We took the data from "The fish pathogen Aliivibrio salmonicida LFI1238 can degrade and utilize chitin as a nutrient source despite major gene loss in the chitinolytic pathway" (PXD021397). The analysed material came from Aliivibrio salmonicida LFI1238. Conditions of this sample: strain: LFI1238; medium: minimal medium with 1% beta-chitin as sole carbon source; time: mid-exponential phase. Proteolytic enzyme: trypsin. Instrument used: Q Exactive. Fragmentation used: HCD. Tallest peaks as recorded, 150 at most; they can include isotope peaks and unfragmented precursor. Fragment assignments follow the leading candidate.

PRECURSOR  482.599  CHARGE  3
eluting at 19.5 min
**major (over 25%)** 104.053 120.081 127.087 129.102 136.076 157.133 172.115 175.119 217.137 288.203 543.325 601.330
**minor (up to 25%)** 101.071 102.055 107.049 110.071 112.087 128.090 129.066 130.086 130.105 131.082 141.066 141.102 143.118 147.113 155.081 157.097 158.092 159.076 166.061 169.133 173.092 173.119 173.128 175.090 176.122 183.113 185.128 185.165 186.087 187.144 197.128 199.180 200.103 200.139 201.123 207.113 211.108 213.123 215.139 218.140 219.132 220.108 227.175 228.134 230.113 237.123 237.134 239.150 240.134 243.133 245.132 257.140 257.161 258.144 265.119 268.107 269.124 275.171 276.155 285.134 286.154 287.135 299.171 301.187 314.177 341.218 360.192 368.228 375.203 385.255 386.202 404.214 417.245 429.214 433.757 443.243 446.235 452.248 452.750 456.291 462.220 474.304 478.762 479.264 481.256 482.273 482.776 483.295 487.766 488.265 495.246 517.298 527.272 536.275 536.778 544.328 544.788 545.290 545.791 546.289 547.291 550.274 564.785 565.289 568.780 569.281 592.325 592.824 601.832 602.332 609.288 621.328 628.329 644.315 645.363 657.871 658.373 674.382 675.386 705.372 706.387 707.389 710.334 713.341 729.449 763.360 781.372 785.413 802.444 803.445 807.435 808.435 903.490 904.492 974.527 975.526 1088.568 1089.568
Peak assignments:
  175.119 y1+ +R
  288.203 y2+ +L
  417.245 y3+ +E
  546.289 y4+ +E
  674.382 y5+ +K
  802.444 y6+ +Q
  903.490 y7+ +T
  452.248 y7++
  974.527 y8+ +A
  487.766 y8++
  1088.568 y9+ +N
  544.788 y9++
  601.330 y10++ +I
  657.871 y11++ +L
  245.132 b2+ +ML
  158.092 y1-NH3+
  785.413 y6-NH3+
  443.243 y7-H2O++
  478.762 y8-H2O++
  536.275 y9-NH3++
  592.325 y10-H2O++
  217.137 a2+
  269.124 int NAT-H2O
  287.135 int NAT
  299.171 int INA
  341.218 int LIN
  386.202 int QKE
  101.071 immonium Q
  102.055 immonium E
  104.053 immonium M
  112.087 immonium R-NH3
  176.122 y1+ iso1
  218.140 a2+ iso1
  452.750 y7++ iso1
  479.264 y8-H2O++ iso1
  488.265 y8++ iso1
  536.778 y9-NH3++ iso1
  545.290 y9++ iso1
  545.791 y9++ iso2
  547.291 y4+ iso1
  592.824 y10-H2O++ iso1
  601.832 y10++ iso1
  602.332 y10++ iso2
  658.373 y11++ iso1
  675.386 y5+ iso1
  803.445 y6+ iso1
  904.492 y7+ iso1
  975.526 y8+ iso1
  1089.568 y9+ iso1
Candidate sequences:
1. MLINATQKEELR [0.99]
Modified residues: none
Chemical formula: C61H108N18O20S
Theoretical neutral mass: 1444.7708 Da
Share of listed intensity explained: 38%
Cleavages seen: 11 of 11
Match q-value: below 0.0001
From protein: Ribonuclease E (rne, B6EIZ2)
Residues: 4-15
Protein's organism: Aliivibrio salmonicida
Order not shown by the fragments: none
Likely co-fragmented peptide: GVTYSAPLR, charge 2, m/z 482.27; its peaks: b2+ 157.097, b3+ 258.144, y3+ 385.255, y4+ 456.291, y5+ 543.325, y6+ 706.387, y7+ 807.435